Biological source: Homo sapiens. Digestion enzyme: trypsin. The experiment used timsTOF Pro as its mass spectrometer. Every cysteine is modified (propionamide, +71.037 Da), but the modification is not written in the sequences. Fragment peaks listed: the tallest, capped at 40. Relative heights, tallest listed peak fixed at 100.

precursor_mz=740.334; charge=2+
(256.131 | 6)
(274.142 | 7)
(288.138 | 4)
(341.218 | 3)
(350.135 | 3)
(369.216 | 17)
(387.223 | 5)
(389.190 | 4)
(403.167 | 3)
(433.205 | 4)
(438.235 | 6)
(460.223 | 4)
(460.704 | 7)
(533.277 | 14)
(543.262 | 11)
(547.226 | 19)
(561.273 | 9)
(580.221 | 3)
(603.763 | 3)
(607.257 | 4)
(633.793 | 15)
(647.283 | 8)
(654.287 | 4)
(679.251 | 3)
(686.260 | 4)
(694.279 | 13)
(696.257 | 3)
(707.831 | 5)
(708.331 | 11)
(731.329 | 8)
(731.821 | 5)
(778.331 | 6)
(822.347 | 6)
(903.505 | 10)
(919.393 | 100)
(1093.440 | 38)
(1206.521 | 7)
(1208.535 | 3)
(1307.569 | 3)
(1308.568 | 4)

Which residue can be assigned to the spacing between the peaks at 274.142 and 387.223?
Taking the difference yields 113.081, in agreement with leucine or isoleucine (L/I), residue mass 113.084.

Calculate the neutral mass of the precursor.
Taking the proton mass 1.00728 off the m/z and then multiplying by 2 gives 1478.653 Da.

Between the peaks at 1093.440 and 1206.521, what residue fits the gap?
Gap: 113.081 | Match: leucine or isoleucine (L/I) | Residue mass: 113.084

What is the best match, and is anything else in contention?
  TATLCPQSCEER: high

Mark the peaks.
256.131 b3-H2O, 274.142 b3, 288.138 int LC, 369.216 b4-H2O, 387.223 b4, 403.167 y6-NH3^2, 433.205 y3, 460.223 int ATLC, 533.277 a5, 543.262 b5-H2O, 547.226 y8^2, 561.273 b5, 603.763 y9^2, 607.257 y4, 654.287 y10^2, 694.279 y5, 731.329 precursor-H2O^2, 731.821 precursor-NH3^2, 822.347 y6, 919.393 y7, 1093.440 y8, 1206.521 y9, 1307.569 y10, 1308.568 y10 isotope

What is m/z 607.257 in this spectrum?
m/z 607.257 is labelled y4, which refers to the last 4 residues (CEER), charge 1+.

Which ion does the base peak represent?
You are looking at y7 at m/z 919.393, which corresponds to the last 7 residues (PQSCEER), charge 1+.